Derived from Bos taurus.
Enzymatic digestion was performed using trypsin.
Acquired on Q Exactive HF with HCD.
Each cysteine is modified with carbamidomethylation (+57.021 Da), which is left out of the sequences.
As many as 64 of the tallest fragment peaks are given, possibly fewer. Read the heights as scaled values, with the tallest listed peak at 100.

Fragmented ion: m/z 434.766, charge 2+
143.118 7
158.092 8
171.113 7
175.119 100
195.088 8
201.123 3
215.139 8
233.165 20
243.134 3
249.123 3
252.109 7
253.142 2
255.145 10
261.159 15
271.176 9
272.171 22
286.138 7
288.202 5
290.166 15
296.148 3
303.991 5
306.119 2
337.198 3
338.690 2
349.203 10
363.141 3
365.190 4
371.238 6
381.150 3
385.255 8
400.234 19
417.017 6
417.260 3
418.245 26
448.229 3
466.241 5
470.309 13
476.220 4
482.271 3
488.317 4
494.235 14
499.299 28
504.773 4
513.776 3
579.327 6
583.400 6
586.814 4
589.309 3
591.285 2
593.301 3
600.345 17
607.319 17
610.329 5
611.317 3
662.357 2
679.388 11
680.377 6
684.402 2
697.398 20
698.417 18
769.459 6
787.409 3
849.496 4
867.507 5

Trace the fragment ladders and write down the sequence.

Neutral precursor mass: 867.517 Da, from m/z 434.766 at charge 2+.

With water plus a proton (19.018) as the starting point, the y ladder from the C-terminus reads:
y1 175.119: +156.101 = R
y2 272.171: +97.052 = P
y3 371.238: +99.067 = V
y4 470.309: +99.071 = V
y5 583.400: +113.091 = L/I
y6 698.417: +115.017 = D
y7 769.459: +71.042 = A
Remainder from the last y ion to MH+: 99.07 = V

The b ions, taken from the N-terminus, build up from a proton (1.007):
b2 171.113: +170.106 = a gap (could be A + V, or G + L/I, in either order)
b3 286.138: +115.025 = D

The match is the peptide VADIVVPR. Its calculated mass is 867.518 Da. These steps cannot tell L from I.

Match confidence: 0.99
Fragment assignments: 143.118 a2 | 158.092 y1-NH3 | 171.113 b2 | 175.119 y1 | 255.145 y2-NH3 | 272.171 y2 | 286.138 b3 | 371.238 y3 | 470.309 y4 | 583.400 y5 | 698.417 y6 | 769.459 y7
Probable co-eluting peptide: LEGHGLPTNLPR [z=3] - 243.134 b2 | 385.255 y3 | 494.235 b5 | 499.299 y4 | 600.345 y5 | 607.319 b6 | 697.398 y6 | 867.507 y8